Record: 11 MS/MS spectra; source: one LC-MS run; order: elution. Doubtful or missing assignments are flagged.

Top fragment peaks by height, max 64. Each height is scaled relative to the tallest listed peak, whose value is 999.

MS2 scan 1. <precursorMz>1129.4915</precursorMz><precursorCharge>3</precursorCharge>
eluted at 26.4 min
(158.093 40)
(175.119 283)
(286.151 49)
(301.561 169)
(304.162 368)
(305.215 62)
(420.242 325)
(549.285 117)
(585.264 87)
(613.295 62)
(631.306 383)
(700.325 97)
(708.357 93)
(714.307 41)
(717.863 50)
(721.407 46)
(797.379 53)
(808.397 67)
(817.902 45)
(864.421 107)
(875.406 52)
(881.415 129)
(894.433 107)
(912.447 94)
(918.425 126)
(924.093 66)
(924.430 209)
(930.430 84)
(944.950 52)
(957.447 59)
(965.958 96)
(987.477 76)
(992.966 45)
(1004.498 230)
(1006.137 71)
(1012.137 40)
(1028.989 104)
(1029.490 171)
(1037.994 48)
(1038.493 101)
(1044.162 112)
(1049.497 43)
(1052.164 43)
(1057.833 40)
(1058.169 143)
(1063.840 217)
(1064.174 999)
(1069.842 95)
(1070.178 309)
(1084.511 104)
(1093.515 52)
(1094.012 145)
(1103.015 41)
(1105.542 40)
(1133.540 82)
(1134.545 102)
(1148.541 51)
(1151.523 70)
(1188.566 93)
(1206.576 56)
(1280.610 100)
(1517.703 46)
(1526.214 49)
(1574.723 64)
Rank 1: [+304.2071]-DEPSRDEPSQEAERAPS[+79.9663]QPPS[+79.9663]PTEER via the M+1 peak
Estimated confidence: 70%
Other possibilities: [+304.2071]-DEPSRDEPS[+79.9663]QEAERAPSQPPS[+79.9663]PTEER via the M+1 peak, 30%
Protein's organism: Mus musculus
Assigned peaks, assuming the first:
631.306  y5+
304.162  y2+
420.242  b1+
175.119  y1+
1004.498  b6+
549.285  b2+
894.433  y8-H3PO4+
1084.511  b17-H3PO4++
1134.545  b7+ isotope
700.325  y6-H3PO4+
965.958  b14++
585.264  int(PSRDE)
1133.540  b7+
987.477  b6-NH3+
1574.723  b11+
613.295  y5-H2O+
305.215  cleaved tag
957.447  b14-NH3++
797.379  y7-H3PO4+
1148.541  b18-H3PO4++
286.151  y2-H2O+
992.966  b15-NH3++
158.093  y1-NH3+
1105.542  a7+

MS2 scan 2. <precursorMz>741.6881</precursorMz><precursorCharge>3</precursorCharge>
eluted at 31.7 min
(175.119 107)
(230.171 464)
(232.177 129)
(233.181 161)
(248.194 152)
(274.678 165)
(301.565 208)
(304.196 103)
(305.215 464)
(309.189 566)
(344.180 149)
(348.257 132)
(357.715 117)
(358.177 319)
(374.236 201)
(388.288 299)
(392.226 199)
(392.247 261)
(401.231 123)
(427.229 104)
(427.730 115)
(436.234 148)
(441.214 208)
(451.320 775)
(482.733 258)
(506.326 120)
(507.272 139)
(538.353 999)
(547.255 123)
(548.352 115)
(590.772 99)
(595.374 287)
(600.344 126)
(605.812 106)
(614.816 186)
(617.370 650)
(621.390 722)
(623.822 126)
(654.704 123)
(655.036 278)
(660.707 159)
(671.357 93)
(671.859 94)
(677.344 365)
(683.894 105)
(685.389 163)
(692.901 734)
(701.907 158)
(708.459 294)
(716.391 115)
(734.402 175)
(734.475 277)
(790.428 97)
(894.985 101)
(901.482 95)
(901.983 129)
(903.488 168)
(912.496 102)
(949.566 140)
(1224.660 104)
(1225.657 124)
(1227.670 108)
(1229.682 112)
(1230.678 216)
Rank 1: [+304.2071]-SRS[+79.9663]PS[+79.9663]TESQLM[+15.9949]SK[+304.2071] via the M+1 peak
Estimated confidence: 30%
Other possibilities: [+304.2071]-SRS[+79.9663]PSTES[+79.9663]QLM[+15.9949]SK[+304.2071] via the M+1 peak, 20%; [+304.2071]-SRS[+79.9663]PST[+79.9663]ESQLM[+15.9949]SK[+304.2071] via the M+1 peak, 15%; anything else, 35%
Assigned peaks, assuming the first:
538.353  y2+
451.320  y1+
621.390  y3-CH4SO+
617.370  b3-H3PO4+
309.189  b3-H3PO4++
305.215  cleaved tag
358.177  b3++
734.475  y4-CH4SO+
392.247  b1+
441.214  b5-H3PO4++
274.678  b2++
685.389  y3+
949.566  y6-CH4SO+
357.715  b4-H3PO4++
548.352  b2+

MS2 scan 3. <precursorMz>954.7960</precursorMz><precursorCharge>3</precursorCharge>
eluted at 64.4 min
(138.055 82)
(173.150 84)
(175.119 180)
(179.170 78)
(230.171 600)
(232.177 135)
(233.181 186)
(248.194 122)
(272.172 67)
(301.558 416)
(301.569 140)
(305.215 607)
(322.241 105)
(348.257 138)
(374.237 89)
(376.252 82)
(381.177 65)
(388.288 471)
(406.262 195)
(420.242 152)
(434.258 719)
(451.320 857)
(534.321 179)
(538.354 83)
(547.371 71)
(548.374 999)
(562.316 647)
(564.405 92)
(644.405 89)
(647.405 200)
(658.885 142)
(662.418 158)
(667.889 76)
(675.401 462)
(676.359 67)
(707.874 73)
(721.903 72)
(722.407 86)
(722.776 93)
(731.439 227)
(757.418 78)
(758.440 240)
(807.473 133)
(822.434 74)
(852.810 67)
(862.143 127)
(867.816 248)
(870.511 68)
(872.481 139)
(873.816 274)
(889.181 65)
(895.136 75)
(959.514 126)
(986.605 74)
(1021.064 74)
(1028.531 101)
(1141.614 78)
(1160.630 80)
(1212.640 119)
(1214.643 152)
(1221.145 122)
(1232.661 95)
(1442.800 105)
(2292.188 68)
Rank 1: [+304.2071]-EQLM[+15.9949]NS[+79.9663]SLGSGTASLRS[+79.9663]NPK[+304.2071] via the M+1 peak
Estimated confidence: 45%
Other possibilities: [+304.2071]-EQLM[+15.9949]NSS[+79.9663]LGSGTASLRS[+79.9663]NPK[+304.2071] via the M+1 peak, 20%; [+304.2071]-EQLM[+15.9949]NSSLGS[+79.9663]GTASLRS[+79.9663]NPK[+304.2071] via the M+1 peak, 10%; anything else, 25%
Assigned peaks, assuming the first:
548.374  y2+
451.320  y1+
434.258  b1+
562.316  b2+
305.215  cleaved tag
675.401  b3+
758.440  b4-CH4SO+
731.439  y4-H3PO4+
647.405  a3+
406.262  a1+
534.321  a2+
662.418  y3+
658.885  y10-H3PO4++
872.481  b5-CH4SO+
644.405  y3-H2O+
822.434  b4+
707.874  y10++

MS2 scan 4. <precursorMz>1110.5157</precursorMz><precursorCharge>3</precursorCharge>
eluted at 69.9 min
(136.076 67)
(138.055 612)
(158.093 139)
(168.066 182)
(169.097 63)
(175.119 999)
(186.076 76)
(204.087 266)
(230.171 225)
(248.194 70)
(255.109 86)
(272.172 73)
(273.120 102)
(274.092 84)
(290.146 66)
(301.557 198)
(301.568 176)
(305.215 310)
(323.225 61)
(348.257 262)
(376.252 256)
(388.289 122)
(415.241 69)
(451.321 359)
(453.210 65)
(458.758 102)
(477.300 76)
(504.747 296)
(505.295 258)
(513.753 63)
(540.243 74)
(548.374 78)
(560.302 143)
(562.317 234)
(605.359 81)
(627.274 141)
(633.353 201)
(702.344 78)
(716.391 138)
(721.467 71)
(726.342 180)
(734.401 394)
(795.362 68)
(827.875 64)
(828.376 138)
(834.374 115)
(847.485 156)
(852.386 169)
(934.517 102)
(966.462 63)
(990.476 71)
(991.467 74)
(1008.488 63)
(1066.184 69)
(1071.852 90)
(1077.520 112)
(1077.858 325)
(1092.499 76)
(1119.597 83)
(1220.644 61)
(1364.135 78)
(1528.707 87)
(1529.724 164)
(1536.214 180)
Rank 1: [+304.2071]-AEGATLSNATGAVESTSQAGDRGS[+79.9663]VSSYDR via the M+1 peak
Estimated confidence: 98%
Backbone bonds with an ion: 15 of 29; Protein's organism: Mus musculus
Assigned peaks:
175.119  y1+
734.401  b5+
1077.858  prec-H3PO4+++ isotope
305.215  cleaved tag
504.747  y9-H3PO4++
348.257  a1+
505.295  b2+
376.252  b1+
562.317  b3+
633.353  b4+
726.342  y6+
852.386  y8-H3PO4+
847.485  b6+
627.274  y5+
158.093  y1-NH3+
828.376  y16-H3PO4++ isotope
716.391  b5-H2O+
1077.520  prec-H3PO4+++
273.120  y2-NH3+
934.517  b7+
1119.597  b9+
605.359  a4+
477.300  a2+
540.243  y4+
795.362  y7-H3PO4+
136.076  imm(Y)
290.146  y2+
453.210  y3+
827.875  y16-H3PO4++
1008.488  y9-H3PO4+
1220.644  b10+

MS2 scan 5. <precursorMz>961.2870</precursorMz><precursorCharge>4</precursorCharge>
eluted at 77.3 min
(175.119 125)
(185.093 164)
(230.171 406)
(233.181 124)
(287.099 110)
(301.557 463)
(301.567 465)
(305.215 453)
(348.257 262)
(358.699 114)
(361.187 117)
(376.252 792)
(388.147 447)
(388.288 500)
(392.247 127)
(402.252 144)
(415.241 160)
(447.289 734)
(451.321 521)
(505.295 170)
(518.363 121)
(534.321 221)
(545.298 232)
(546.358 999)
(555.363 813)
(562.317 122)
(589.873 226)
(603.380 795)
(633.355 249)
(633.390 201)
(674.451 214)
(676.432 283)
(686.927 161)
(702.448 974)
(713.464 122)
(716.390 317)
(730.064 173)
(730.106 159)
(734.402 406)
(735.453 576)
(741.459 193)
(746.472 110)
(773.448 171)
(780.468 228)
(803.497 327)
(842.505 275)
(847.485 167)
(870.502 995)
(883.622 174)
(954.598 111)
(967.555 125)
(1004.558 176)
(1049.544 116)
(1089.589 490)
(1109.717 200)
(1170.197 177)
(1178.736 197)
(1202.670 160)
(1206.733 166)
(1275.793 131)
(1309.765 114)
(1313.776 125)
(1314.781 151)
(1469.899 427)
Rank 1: [+304.2071]-AAVGVTGNDITTPPNK[+304.2071]EPPPS[+79.9663]PEK[+304.2071]K[+304.2071] via the M+1 peak
Estimated confidence: 99%
Backbone bonds with an ion: 11 of 24; Protein's organism: Mus musculus
Assigned peaks:
546.358  b3+
870.502  int(PPNK[+304.2071]E)
702.448  b5+
555.363  y4++
603.380  b4+
376.252  b1+
447.289  b2+
735.453  y8-H3PO4++
451.321  y1+
1089.589  b9+
305.215  cleaved tag
388.147  int(TGND)
1469.899  y8-H3PO4+
803.497  b6+
842.505  b7-H2O+
348.257  a1+
589.873  y5-H3PO4++
674.451  a5+
1109.717  y4+
1178.736  y5-H3PO4+
741.459  int(PPNK[+304.2071])
1170.197  y13-H3PO4++
883.622  y2+
773.448  int(PNK[+304.2071]E)
686.927  y7-H3PO4++
1202.670  b10+
1275.793  y6-H3PO4+
967.555  int(PPNK[+304.2071]EP)
518.363  a3+
287.099  int(GND)

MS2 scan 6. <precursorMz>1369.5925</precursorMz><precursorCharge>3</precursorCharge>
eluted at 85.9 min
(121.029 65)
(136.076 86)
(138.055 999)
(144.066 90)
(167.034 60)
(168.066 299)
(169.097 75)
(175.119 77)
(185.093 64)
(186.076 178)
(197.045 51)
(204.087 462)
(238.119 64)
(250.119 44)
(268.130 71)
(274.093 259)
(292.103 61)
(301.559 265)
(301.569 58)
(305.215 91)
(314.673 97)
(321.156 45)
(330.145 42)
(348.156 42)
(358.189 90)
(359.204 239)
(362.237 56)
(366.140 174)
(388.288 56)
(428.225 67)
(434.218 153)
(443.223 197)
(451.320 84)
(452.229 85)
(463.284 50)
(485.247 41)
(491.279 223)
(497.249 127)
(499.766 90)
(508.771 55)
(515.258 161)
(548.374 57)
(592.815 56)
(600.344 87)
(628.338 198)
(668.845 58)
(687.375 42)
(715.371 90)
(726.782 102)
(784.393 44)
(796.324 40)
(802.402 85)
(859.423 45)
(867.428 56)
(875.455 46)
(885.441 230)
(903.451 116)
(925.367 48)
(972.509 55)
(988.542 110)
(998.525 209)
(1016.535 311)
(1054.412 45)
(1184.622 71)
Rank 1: [+304.2071]-GEHSSTLPASTPS[+79.9663]YTSGTSPTSLSSLEEDSDSS[+79.9663]PSR via the M+1 peak
Estimated confidence: 45%
Other possibilities: [+304.2071]-GEHSSTLPASTPSY[+79.9663]TSGTSPTSLSSLEEDSDSS[+79.9663]PSR via the M+1 peak, 40%; anything else, 15%
Protein's organism: Mus musculus
Assigned peaks, assuming the first:
1016.535  b7+
359.204  y3+
885.441  b6-H2O+
491.279  b2+
998.525  b7-H2O+
628.338  b3+
443.223  b6-H2O++
515.258  y5-H3PO4+
903.451  b6+
988.542  a7+
314.673  b3++
305.215  cleaved tag
715.371  b4+
499.766  b7-H2O++
358.189  b4++
600.344  a3+
136.076  imm(Y)
452.229  b6++
802.402  b5+
175.119  y1+
1184.622  b9+
428.225  y4-H3PO4+
592.815  b9++
362.237  b1+
508.771  b7++
463.284  a2+
875.455  a6+
784.393  b5-H2O+
687.375  a4+

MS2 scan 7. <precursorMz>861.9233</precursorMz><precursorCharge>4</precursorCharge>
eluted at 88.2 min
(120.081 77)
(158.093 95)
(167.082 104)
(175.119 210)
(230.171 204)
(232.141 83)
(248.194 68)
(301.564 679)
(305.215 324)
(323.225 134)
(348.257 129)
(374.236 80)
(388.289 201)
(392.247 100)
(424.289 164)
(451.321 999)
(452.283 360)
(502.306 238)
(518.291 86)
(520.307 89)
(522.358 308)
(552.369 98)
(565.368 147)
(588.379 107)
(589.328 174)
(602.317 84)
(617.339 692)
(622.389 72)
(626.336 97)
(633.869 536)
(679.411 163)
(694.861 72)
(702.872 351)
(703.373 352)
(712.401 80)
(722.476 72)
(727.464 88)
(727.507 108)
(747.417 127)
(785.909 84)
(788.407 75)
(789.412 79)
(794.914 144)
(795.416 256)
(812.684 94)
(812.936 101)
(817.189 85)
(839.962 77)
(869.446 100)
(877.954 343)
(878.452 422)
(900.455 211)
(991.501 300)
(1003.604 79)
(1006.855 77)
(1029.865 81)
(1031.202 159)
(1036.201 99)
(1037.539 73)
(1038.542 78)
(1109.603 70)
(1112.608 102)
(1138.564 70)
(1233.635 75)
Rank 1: [+304.2071]-FLGGPARPPS[+79.9663]PEPS[+79.9663]PSPGPPRPADSLANGR via the M+2 peak
Estimated confidence: 50%
Other possibilities: [+304.2071]-FLGGPARPPS[+79.9663]PEPSPS[+79.9663]PGPPRPADSLANGR via the M+2 peak, 40%
Protein's organism: Mus musculus
Assigned peaks, assuming the first:
617.339  y6+
633.869  b10-H3PO4++
878.452  y18-H3PO4++ isotope
452.283  b1+
703.373  y14++ isotope
702.872  y14++
877.954  y18-H3PO4++
305.215  cleaved tag
795.416  y16++ isotope
502.306  b7++
900.455  y9+
175.119  y1+
424.289  a1+
679.411  b4+
565.368  b2+
794.914  y16++
158.093  y1-NH3+
785.909  y16-H2O++
232.141  y2+
1003.604  b7+
1038.542  y10-H2O+
120.081  imm(F)
1233.635  y12-NH3+
622.389  b3+

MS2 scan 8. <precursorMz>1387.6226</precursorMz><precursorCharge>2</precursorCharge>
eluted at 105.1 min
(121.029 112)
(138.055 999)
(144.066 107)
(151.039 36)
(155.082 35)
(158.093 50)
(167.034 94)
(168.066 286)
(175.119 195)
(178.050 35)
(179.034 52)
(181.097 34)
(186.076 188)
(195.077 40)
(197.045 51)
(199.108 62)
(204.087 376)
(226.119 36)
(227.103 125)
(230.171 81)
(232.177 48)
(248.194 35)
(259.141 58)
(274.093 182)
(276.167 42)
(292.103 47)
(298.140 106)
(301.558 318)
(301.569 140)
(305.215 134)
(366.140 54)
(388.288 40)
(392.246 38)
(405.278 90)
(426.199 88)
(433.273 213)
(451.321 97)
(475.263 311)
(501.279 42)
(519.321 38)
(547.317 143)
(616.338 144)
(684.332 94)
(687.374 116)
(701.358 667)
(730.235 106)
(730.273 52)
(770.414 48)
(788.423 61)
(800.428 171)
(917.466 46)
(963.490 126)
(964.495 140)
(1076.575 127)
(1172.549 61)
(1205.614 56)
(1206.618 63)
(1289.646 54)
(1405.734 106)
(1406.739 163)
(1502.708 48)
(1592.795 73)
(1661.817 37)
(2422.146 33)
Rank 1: [+304.2071]-QNS[+79.9663]ATES[+79.9663]ADSIEIYVPEAQTR via the M+1 peak
Estimated confidence: 90%
Other possibilities: [+304.2071]-QNSAT[+79.9663]ES[+79.9663]ADSIEIYVPEAQTR via the M+1 peak, 5%
Backbone bonds with an ion: 11 of 20; Protein's organism: Mus musculus
Assigned peaks, assuming the first:
701.358  y6+
475.263  y4+
433.273  b1+
175.119  y1+
800.428  y7+
1406.739  y12+ isotope
616.338  b3-H3PO4+
547.317  b2+
964.495  y8+ isotope
305.215  cleaved tag
1076.575  y9+
963.490  y8+
687.374  b4-H3PO4+
1405.734  y12+
298.140  int(PEA)
684.332  y6-NH3+
405.278  a1+
426.199  int(PEAQ)
1206.618  y10+ isotope
788.423  b5-H3PO4+
259.141  y2-NH3+
1205.614  y10+
158.093  y1-NH3+
917.466  b6-H3PO4+
276.167  y2+
519.321  a2+

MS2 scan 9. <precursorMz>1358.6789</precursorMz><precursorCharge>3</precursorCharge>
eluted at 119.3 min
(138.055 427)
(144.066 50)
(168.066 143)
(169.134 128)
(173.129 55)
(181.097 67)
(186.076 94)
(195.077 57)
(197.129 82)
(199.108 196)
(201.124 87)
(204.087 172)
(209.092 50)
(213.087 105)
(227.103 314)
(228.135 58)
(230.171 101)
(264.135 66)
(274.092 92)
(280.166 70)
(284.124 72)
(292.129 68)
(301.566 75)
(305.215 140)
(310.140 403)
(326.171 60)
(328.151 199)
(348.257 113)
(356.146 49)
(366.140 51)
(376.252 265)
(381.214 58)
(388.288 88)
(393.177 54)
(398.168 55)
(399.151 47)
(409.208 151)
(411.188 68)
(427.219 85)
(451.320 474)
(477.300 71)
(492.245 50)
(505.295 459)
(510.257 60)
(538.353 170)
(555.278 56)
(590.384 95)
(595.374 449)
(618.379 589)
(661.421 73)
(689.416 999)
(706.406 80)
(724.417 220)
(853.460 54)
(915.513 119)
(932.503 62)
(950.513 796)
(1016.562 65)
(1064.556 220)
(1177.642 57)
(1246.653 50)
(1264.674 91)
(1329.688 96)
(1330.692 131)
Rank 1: [+304.2071]-AELAPETTET[+79.9663]PVETPETVQATDLSLNPEEGSK[+304.2071] via the M+2 peak
Estimated confidence: 55%
Other possibilities: [+304.2071]-AELAPETTETPVET[+79.9663]PETVQATDLSLNPEEGSK[+304.2071] via the M+2 peak, 25%; [+304.2071]-AELAPETTETPVETPETVQAT[+79.9663]DLSLNPEEGSK[+304.2071] via the M+2 peak, 5%; [+304.2071]-AELAPETTETPVETPET[+79.9663]VQATDLSLNPEEGSK[+304.2071] via the M+2 peak, 5%
Protein's organism: Mus musculus
Assigned peaks, assuming the first:
689.416  b4+
950.513  y6+
618.379  b3+
451.320  y1+
505.295  b2+
595.374  y3+
310.140  int(PET-H2O)
227.103  int(PE)
376.252  b1+
1064.556  y7+
724.417  y4+
328.151  int(PET)
199.108  int(TP)
538.353  y2+
305.215  cleaved tag
1330.692  b10-H3PO4+ isotope
169.134  int(PV-CO)
915.513  b6+
348.257  a1+
1329.688  b10-H3PO4+
590.384  a3+
1264.674  y9+
201.124  int(TV)
427.219  int(PVET)
197.129  int(PV)
706.406  y4-H2O+
661.421  a4+
477.300  a2+
181.097  int(TP-H2O)
1016.562  b7+
932.503  y6-H2O+
326.171  int(PVE)
228.135  int(VQ)
1177.642  y8+
555.278  int(PETVQ)
173.129  int(TV-CO)
853.460  y5+
209.092  int(PE-H2O)
1246.653  b9+
356.146  int(PEE)

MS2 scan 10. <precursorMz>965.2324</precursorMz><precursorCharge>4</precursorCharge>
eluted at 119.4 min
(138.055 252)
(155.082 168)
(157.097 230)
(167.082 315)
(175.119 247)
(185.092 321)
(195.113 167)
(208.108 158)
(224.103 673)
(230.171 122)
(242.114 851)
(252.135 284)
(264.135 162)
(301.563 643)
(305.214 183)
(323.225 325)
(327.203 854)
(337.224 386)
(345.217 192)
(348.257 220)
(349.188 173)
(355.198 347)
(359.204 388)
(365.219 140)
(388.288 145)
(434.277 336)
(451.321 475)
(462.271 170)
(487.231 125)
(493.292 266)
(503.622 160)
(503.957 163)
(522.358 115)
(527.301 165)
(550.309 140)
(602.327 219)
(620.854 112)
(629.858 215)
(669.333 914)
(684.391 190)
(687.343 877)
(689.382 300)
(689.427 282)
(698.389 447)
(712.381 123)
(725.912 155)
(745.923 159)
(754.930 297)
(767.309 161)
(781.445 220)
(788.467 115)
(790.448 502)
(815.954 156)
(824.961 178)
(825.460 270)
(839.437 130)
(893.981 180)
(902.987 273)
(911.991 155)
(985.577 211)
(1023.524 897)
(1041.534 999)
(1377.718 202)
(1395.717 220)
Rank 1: [+304.2071]-RLN[+0.9840]NLS[+79.9663]PAS[+79.9663]HLASSSPPPGLPSGLPSGLPSGSPSR via the M+1 peak
Estimated confidence: 60%
Other possibilities: anything else, 40%
Assigned peaks:
1041.534  y11+
669.333  y7-H2O+
1023.524  y11-H2O+
687.343  y7+
242.114  int(PSG)
224.103  int(PSG-H2O)
359.204  y3+
355.198  int(GLPS)
252.135  y5++
689.427  b3+
493.292  b6-H3PO4++
175.119  y1+
1395.717  y15+
985.577  b6-H3PO4+
1377.718  y15-H2O+
345.217  b3++
305.214  cleaved tag
349.188  int(PPPG)
462.271  int(PPPGL)
365.219  int(PPGL)
839.437  y9-H2O+

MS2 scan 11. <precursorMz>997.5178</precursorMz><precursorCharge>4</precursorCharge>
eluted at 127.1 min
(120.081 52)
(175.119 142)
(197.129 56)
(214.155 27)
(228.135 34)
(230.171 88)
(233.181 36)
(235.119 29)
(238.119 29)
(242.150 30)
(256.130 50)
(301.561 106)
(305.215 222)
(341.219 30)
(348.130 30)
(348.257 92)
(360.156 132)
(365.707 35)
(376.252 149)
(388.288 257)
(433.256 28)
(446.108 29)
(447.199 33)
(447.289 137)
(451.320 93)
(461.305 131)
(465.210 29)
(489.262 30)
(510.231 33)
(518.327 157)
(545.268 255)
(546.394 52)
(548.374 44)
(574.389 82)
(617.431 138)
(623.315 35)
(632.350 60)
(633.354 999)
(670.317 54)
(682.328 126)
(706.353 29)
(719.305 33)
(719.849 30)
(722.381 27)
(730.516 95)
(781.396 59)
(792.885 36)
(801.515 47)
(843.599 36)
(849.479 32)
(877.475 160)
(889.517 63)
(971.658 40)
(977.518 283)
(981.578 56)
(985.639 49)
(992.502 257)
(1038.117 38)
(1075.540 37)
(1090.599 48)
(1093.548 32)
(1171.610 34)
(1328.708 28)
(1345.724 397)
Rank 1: [+304.2071]-AAADPFDTS[+79.9663]S[+79.9663]GSVQLIAIK[+304.2071]PSALPVVHPASDR via the M+1 peak
Estimated confidence: 35%
Other possibilities: [+304.2071]-AAADPFDTSS[+79.9663]GS[+79.9663]VQLIAIK[+304.2071]PSALPVVHPASDR via the M+1 peak, 30%; [+304.2071]-AAADPFDTS[+79.9663]SGS[+79.9663]VQLIAIK[+304.2071]PSALPVVHPASDR via the M+1 peak, 25%
Assigned peaks, assuming the first:
633.354  b4+
1345.724  y13+
977.518  y9+
992.502  b7+
545.268  y5+
305.215  cleaved tag
877.475  b6+
518.327  b3+
376.252  b1+
175.119  y1+
617.431  int(AIK[+304.2071])
447.289  b2+
360.156  y3-NH3+
682.328  y6+
730.516  int(IAIK[+304.2071])
348.257  a1+
889.517  y14++
781.396  y7+
981.578  y16++
197.129  int(PV)
120.081  imm(F)
546.394  int(IK[+304.2071])
256.130  int(PSA)
1090.599  y10+
1038.117  y17++
1075.540  b8-H2O+
228.135  int(VQ)
849.479  a6+
1093.548  b8+
242.150  int(QL)
341.219  int(VQL)
489.262  y9++
235.119  int(HP)
238.119  int(PSA-H2O)
433.256  int(PVVH)
1328.708  y13-NH3+
214.155  int(QL-CO)

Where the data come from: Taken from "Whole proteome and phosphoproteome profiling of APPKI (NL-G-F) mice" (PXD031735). The sample derives from Mus musculus. Experimental condition: material: brain. Enzyme used for proteolysis: trypsin. Instrument used: Q Exactive HF. Fragmentation used: HCD.